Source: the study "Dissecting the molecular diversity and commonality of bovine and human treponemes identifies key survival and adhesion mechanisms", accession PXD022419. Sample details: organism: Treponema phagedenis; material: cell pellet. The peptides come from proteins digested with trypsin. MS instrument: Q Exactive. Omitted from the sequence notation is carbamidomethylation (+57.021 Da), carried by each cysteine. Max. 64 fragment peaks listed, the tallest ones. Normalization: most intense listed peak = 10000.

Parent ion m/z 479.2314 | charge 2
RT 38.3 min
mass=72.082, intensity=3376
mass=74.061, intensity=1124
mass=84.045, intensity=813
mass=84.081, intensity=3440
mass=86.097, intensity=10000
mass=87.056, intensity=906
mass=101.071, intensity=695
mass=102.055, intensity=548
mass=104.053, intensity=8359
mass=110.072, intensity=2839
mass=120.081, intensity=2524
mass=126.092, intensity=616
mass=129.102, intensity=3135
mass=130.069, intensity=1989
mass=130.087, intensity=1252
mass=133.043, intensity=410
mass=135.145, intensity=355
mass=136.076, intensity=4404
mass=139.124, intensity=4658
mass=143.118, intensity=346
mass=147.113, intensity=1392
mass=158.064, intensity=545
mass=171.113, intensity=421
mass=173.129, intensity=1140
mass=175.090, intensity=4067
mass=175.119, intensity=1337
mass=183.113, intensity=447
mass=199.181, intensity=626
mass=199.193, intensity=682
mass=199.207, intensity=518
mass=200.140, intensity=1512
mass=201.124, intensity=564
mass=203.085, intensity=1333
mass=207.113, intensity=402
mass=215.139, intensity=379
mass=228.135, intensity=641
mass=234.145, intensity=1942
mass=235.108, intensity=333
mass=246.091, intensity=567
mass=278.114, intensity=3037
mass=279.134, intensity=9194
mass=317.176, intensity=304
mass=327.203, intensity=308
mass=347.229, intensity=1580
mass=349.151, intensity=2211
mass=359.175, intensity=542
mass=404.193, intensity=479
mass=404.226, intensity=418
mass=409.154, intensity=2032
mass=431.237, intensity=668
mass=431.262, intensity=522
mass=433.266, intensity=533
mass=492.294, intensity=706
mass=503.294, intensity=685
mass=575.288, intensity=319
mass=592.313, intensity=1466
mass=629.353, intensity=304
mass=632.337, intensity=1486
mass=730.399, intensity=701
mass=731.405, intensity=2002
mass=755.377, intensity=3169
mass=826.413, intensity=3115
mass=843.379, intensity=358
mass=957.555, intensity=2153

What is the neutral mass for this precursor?
956.448 Da, the result of (m/z minus 1.00728) times 2.

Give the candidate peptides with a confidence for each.
- MAYNMLSK | 99%

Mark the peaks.
84.08 = immonium K-NH3, 86.10 = immonium L/I, 87.06 = immonium N, 104.05 = immonium M, 129.10 = y1-H2O+, 130.09 = y1-NH3+, 136.08 = immonium Y, 147.11 = y1+, 175.09 = a2+, 203.09 = b2+, 234.15 = y2+, 347.23 = y3+, 349.15 = internal AYN, 359.18 = internal NML, 409.15 = internal YNM, 575.29 = y5-NH3+, 592.31 = y5+, 755.38 = y6+, 826.41 = y7+
Apparently also in the isolation window: NLVEVATGR [z=2] - 175.12 = y1+, 228.14 = b2+, 327.20 = b3+, 404.23 = y4+, 503.29 = y5+, 632.34 = y6+, 731.41 = y7+